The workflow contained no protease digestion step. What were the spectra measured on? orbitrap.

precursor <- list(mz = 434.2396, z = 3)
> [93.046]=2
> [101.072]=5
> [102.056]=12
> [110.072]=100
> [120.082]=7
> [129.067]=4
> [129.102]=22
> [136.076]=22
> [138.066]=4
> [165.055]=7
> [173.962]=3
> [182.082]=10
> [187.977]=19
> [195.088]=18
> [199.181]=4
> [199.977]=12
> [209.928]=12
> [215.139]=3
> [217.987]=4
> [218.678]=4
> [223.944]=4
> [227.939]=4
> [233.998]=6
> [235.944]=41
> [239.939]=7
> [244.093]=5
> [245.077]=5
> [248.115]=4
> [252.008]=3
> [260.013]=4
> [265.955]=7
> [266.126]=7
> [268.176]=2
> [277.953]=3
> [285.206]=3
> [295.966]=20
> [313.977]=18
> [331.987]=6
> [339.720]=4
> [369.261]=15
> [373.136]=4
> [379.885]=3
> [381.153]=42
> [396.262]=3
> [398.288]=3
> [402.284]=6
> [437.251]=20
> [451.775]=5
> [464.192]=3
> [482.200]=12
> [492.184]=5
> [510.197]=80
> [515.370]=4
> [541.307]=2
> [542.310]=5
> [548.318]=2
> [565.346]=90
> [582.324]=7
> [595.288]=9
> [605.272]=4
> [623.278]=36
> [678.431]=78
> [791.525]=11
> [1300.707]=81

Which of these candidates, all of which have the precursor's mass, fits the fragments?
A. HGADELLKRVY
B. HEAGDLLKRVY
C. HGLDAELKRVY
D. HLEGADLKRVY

Option A, HGADELLKRVY. Matched b and y ions per candidate: 12 for A, 10 for B, 8 for C and 7 for D.

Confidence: almost certain, 99%
What each peak is:
110.072  H immonium
565.346  y4
1300.707  precursor
510.197  b5
678.431  y5
381.153  b4
623.278  b6
136.076  Y immonium
437.251  y3
195.088  b2
482.200  a5
102.056  E immonium
182.082  y1
595.288  a6
582.324  y10++
266.126  b3
245.077  int. DE
244.093  int. GAD
492.184  b5-H2O
451.775  y7-H2O++
101.072  int. GA-CO
605.272  b6-H2O
129.067  int. GA
248.115  b3-H2O
373.136  int. GADE
339.720  y5++
398.288  int. LKR
396.262  y6++
285.206  int. KR
548.318  y4-NH3